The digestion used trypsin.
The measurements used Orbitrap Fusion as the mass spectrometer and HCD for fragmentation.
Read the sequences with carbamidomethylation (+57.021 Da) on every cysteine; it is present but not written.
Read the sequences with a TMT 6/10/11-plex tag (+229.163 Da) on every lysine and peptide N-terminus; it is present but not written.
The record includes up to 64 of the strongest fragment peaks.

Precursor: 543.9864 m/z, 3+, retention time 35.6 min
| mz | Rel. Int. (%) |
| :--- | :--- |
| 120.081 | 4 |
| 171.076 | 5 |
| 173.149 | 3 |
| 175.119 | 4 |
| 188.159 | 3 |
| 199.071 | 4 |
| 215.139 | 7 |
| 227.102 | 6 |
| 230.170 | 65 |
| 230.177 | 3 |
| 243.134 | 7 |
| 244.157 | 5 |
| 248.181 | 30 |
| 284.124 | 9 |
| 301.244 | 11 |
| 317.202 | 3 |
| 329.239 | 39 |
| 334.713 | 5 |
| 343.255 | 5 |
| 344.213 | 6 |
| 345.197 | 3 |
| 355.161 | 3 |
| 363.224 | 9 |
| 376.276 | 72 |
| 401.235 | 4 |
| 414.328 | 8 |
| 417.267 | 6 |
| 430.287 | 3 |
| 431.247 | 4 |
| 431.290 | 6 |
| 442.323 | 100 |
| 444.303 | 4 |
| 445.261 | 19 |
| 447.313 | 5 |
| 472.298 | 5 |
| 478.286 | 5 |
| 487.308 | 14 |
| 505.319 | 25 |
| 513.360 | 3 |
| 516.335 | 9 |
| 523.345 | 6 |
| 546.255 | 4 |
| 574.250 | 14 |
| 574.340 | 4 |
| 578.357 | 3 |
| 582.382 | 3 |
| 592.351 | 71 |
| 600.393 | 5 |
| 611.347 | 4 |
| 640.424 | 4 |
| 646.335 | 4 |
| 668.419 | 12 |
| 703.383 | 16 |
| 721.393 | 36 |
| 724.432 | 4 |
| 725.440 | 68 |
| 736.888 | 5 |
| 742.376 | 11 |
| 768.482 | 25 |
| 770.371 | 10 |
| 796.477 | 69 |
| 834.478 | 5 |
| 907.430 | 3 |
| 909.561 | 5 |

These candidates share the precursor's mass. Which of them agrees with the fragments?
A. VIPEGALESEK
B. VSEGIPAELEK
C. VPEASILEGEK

VIPEGALESEK, labeled A.

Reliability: near certain, 99%
Labelled peaks: 376.276 (y1), 505.319 (y2), 592.351 (y3), 721.393 (y4), 834.478 (y5), 329.239 (b1), 442.323 (b2), 668.419 (b4), 725.440 (b5), 796.477 (b6), 909.561 (b7), 487.308 (y2-H2O), 244.157 (y2-H2O++), 574.340 (y3-H2O), 703.383 (y4-H2O), 301.244 (a1), 414.328 (a2), 640.424 (a4), 768.482 (a6), 215.139 (int(LE-CO)), 227.102 (int(PE)), 243.134 (int(LE)), 284.124 (int(PEG)), 355.161 (int(PEGA)), 230.170 (cleaved tag)